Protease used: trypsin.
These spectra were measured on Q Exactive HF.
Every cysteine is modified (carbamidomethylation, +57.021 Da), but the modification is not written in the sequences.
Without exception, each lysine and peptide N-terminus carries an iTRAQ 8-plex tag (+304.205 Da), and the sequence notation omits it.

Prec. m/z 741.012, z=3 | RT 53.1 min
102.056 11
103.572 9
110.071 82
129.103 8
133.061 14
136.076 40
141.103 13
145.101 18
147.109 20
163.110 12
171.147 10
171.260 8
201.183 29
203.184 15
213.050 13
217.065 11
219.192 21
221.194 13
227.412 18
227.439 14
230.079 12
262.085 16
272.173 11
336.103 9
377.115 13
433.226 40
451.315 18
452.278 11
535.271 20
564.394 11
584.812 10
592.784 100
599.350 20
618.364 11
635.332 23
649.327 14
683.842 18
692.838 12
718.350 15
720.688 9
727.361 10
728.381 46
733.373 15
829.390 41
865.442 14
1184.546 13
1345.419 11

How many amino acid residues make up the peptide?
Residues: 17.

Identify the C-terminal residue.
N, asparagine.

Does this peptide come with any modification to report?
Affirmative: oxidation on M15.

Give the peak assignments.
[(133.061, "y1"), (452.278, "b1"), (599.350, "b2"), (728.381, "b3"), (865.442, "b4"), (433.226, "b4++"), (535.271, "b6++"), (1184.546, "b7"), (592.784, "b7++"), (649.327, "b8++"), (692.838, "b9++"), (829.390, "b12++"), (230.079, "y2-NH3"), (377.115, "y3-NH3"), (683.842, "b9-H2O++"), (727.361, "b10-H2O++"), (262.085, "int. M(+15.99)N"), (102.056, "imm E"), (110.071, "imm H")]

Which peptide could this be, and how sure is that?
FFEHFGDLSSADAVM(+15.99)NN
Match confidence: confident